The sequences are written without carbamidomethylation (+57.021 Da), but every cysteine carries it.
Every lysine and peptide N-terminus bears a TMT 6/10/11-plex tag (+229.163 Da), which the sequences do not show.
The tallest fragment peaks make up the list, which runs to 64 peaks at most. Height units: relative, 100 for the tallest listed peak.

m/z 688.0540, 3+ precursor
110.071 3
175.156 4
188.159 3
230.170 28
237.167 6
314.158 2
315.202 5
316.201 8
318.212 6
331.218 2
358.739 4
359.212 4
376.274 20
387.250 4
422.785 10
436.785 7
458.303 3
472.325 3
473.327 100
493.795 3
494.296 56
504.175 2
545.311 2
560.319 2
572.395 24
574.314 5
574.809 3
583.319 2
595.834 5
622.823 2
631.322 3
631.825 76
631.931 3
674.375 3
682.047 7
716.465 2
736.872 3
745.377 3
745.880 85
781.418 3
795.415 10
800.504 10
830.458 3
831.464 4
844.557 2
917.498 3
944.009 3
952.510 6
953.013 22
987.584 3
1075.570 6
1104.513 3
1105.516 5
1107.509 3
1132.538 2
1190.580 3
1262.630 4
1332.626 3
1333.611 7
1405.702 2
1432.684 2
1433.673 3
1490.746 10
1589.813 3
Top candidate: EKGVDCDIDVPK
Confidence in the match: 99%
Mods: only the fixed ones
Chemical formula: C81[13C]12H155N18[15N]3O28S
Calculated mass: 2061.1385 Da
Precursor mass error: +0.8 ppm
Explained intensity: 76%
Cleavages seen: 10 of 11
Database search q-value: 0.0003
Observed mass: 2061.140 Da
Residues the ladder does not order: I8-D9
Annotated peaks:
230.170,cleaved tag
237.167,y2 2+
331.218,a1
358.739,b2 2+
359.212,b1
376.274,y1
387.250,b3 2+
436.785,b4 2+
473.327,y2
494.296,b5 2+
504.175,int. DCDI
572.395,y3
574.314,b6 2+
622.823,b7-H2O 2+
631.825,b7 2+
682.047,precursor-H2O 3+
716.465,b2
736.872,b9-H2O 2+
745.880,b9 2+
795.415,b10 2+
800.504,y5
987.584,b5
1075.570,y7
1190.580,y8
1262.630,b7
1490.746,b9
1589.813,b10

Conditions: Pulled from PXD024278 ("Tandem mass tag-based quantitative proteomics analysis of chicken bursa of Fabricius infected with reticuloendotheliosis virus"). The biological material was derived from Gallus gallus. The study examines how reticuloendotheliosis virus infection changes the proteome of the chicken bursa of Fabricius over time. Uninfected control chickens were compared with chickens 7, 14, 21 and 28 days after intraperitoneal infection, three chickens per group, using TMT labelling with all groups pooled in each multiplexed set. Sample conditions: strain: specific-pathogen-free chicken; material: bursa of Fabricius; fraction: 5. The digest was prepared with trypsin. Run on Q Exactive Plus, fragmented with HCD.